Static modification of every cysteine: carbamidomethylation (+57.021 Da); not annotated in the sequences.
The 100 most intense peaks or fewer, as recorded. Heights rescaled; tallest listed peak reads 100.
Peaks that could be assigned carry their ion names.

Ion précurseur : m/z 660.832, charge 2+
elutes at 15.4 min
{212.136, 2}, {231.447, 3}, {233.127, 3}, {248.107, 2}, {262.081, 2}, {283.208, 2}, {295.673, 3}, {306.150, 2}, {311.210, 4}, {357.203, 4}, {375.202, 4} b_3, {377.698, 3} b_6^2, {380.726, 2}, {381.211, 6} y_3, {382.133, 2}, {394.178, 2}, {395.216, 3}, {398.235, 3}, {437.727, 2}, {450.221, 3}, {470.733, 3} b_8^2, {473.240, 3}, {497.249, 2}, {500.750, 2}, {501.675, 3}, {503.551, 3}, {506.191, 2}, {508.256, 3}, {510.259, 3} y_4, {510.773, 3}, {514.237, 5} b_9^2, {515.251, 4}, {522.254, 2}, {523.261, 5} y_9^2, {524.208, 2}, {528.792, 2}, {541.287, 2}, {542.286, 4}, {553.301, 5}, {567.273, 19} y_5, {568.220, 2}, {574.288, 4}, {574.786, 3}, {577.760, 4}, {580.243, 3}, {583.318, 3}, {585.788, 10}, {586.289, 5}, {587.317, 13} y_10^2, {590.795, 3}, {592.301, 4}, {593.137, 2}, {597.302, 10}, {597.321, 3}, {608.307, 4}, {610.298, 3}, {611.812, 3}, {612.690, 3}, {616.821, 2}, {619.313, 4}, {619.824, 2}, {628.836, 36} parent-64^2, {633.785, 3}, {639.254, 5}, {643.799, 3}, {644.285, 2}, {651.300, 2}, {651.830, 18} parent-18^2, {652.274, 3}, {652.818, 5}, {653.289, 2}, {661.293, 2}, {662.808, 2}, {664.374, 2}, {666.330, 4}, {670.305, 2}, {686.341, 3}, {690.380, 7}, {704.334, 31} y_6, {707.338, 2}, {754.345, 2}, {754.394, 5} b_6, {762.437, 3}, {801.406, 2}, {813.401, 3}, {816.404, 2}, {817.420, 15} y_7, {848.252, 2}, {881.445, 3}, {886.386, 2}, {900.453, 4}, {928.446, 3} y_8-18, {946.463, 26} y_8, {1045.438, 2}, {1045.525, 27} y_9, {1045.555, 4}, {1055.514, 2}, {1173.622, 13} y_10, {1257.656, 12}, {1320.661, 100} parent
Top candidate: M[Oxidation]KVELHGESFK (prob. 99%)
Modifications: oxidation on M1
Theoretical neutral mass: 1319.6544 Da
Observed mass: 1319.649 Da
Order not shown by the fragments: F10-K11

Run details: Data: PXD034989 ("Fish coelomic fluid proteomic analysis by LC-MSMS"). The enzyme used for digestion was trypsin. Run on timsTOF Pro.